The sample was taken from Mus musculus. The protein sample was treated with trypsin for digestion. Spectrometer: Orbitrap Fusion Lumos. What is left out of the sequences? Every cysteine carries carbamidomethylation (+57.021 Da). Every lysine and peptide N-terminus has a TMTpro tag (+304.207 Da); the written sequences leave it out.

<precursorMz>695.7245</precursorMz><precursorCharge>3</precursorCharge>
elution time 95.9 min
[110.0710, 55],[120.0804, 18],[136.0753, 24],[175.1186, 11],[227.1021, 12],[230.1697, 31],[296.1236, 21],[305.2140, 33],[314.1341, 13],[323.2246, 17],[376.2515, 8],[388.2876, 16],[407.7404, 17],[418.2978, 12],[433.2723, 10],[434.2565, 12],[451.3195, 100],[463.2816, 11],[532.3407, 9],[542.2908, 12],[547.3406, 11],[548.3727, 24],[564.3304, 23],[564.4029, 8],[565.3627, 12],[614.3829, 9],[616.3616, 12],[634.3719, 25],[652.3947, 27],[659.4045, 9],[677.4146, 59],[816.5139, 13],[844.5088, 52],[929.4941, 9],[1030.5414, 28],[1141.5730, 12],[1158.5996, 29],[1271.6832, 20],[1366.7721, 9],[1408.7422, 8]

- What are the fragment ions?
  y1 (175.1186) | y8 (929.4941) | y9 (1030.5414) | y10 (1158.5996) | y11 (1271.6832) | y12 (1408.7422) | b1 (376.2515) | b2 (463.2816) | b3 (564.3304) | b4 (677.4146) | b5^2+ (407.7404) | y10-NH3 (1141.5730) | b4-H2O (659.4045) | H immonium (110.0710) | tag ion (305.2140)

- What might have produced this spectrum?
  ASTLHLQTGNLLNWGR, probability 0.99

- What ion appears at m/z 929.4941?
  m/z 929.4941: y8, the last 8 residues (GNLLNWGR), charge 1+.

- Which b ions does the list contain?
  b1, b2, b3, b4 and b5.

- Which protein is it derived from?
  Glutamate--cysteine ligase regulatory subunit (Gclm, O09172), residues 15 to 30.